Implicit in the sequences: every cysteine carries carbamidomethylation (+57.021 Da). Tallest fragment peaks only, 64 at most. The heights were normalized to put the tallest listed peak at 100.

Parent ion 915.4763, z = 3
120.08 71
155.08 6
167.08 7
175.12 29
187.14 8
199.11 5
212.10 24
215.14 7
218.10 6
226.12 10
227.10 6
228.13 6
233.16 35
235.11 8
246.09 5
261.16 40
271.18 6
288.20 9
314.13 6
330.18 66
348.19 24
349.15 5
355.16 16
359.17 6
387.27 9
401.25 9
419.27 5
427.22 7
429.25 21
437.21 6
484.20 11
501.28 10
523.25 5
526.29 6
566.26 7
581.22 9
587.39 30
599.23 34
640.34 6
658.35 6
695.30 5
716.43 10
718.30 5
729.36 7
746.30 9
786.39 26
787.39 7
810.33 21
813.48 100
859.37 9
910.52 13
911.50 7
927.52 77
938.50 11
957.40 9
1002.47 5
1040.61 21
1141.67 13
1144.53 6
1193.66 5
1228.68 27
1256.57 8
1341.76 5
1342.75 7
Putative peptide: LFSVPNPGAEEDFLSTINPESLVIR, 0.99
PTMs: none
Chemical formula: C124H194N30O40
Intensity explained: 75%
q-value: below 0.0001
Measured neutral mass: 2743.407 Da
Explained peaks:
| m/z | ion |
|---|---|
| 120.08 | immonium F |
| 155.08 | PG internal |
| 175.12 | y1+ |
| 187.14 | TI-CO internal |
| 199.11 | PE-CO internal |
| 212.10 | PN internal |
| 215.14 | TI internal |
| 226.12 | PGA internal |
| 227.10 | PE internal |
| 228.13 | IN internal |
| 233.16 | a2+ |
| 235.11 | FS internal |
| 261.16 | b2+ |
| 271.18 | y2-NH3+ |
| 288.20 | y2+ |
| 314.13 | PES internal |
| 330.18 | b3-H2O+ |
| 348.19 | b3+ |
| 355.16 | PGAE internal |
| 387.27 | y3+ |
| 429.25 | b4-H2O+ |
| 437.21 | PNPGA internal |
| 526.29 | PESLV internal |
| 566.26 | PNPGAE internal |
| 587.39 | y5+ |
| 599.23 | PGAEED internal |
| 640.34 | b6-H2O+ |
| 658.35 | b6+ |
| 716.43 | y6+ |
| 813.48 | y7+ |
| 927.52 | y8+ |
| 1040.61 | y9+ |
| 1228.68 | y11+ |
| 1256.57 | b12+ |
| 1341.76 | y12+ |

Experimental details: Species in the dataset: Candida albicans and Proteus mirabilis HI4320. Proteolysis was carried out with trypsin. Spectrometer: Q Exactive HF.